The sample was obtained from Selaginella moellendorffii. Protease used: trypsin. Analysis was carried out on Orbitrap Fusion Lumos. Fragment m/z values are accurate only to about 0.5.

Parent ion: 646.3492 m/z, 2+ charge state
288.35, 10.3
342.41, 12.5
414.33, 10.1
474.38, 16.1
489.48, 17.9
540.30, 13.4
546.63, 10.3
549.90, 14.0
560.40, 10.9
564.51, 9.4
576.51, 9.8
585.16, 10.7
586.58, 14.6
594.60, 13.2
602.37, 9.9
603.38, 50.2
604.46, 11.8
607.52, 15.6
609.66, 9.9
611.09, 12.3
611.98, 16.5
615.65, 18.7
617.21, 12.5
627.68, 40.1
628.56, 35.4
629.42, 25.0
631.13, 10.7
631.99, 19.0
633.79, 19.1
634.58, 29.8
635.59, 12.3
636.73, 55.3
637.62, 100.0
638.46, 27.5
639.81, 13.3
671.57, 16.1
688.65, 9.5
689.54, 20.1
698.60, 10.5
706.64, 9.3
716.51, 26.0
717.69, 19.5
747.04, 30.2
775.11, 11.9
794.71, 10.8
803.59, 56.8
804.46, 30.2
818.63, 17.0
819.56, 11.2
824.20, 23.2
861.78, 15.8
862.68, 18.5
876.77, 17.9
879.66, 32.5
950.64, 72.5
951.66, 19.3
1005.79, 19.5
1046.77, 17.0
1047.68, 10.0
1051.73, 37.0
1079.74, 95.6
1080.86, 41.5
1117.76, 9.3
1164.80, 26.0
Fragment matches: 474.38 -> y4; 603.38 -> y5; 716.51 -> y6; 803.59 -> y7; 950.64 -> y8; 1079.74 -> y9; 342.41 -> b3; 489.48 -> b4; 576.51 -> b5; 689.54 -> b6; 818.63 -> b7; 1046.77 -> b9; 1117.76 -> b10; 671.57 -> b6-18; 637.62 -> parent-18(2+); 604.46 -> y5 M+1; 804.46 -> y7 M+1; 819.56 -> b7 M+1; 951.66 -> y8 M+1; 1047.68 -> b9 M+1; 1080.86 -> y9 M+1
Candidates:
1) LVEFSLEEVAR | 0.99
Modified residues: none | Elemental formula: C58H94N14O19 | Theoretical neutral mass: 1290.6820 Da | Precursor error: +1.5 ppm | Neutral mass: 1290.684 Da | Order not fixed by the main ion series: L1-V2, E8-V9